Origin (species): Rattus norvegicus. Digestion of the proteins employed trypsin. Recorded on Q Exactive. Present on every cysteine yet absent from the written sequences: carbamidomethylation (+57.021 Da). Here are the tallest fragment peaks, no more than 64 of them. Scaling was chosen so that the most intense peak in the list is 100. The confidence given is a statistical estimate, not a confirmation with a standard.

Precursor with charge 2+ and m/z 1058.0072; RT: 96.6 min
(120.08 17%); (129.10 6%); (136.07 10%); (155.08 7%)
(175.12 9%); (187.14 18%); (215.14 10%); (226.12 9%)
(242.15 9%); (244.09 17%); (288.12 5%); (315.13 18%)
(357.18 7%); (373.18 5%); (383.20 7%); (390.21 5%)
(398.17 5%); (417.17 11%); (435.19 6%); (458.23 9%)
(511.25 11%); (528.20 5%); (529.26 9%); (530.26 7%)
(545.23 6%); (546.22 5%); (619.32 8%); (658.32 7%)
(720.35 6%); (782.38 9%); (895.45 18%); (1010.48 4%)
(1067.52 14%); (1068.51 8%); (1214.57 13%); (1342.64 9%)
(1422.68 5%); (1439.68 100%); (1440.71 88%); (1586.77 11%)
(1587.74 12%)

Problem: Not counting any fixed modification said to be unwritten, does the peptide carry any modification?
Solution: The answer is no.

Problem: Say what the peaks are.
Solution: y1 +R = 175.12, y3 +NT = 390.21, y5 +TQ = 619.32, y6 +Y = 782.38, y7 +L = 895.45, y8 +D = 1010.48, y9 +G = 1067.52, y10 +F = 1214.57, y12 +GA = 1342.64, y13 +P = 1439.68, y13++ = 720.35, y14 +F = 1586.77, b2 +TL = 215.14, b4 +QD = 458.23, b5 +A = 529.26, y3-NH3 = 373.18, y13-NH3 = 1422.68, b5-H2O = 511.25, b6-H2O = 658.32, a2 = 187.14, internal-PG = 155.08, internal-PGA = 226.12, internal-LQ = 242.15, internal-QD = 244.09, internal-QDA = 315.13, internal-LQD = 357.18, internal-PGAFGD = 545.23, F immonium = 120.08, Y immonium = 136.07

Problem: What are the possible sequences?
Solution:
1. TLQDAFPGAFGDLYTQNTR | 99%

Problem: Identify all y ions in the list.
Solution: y1, y3, y5, y6, y7, y8, y9, y10, y12, y13 and y14.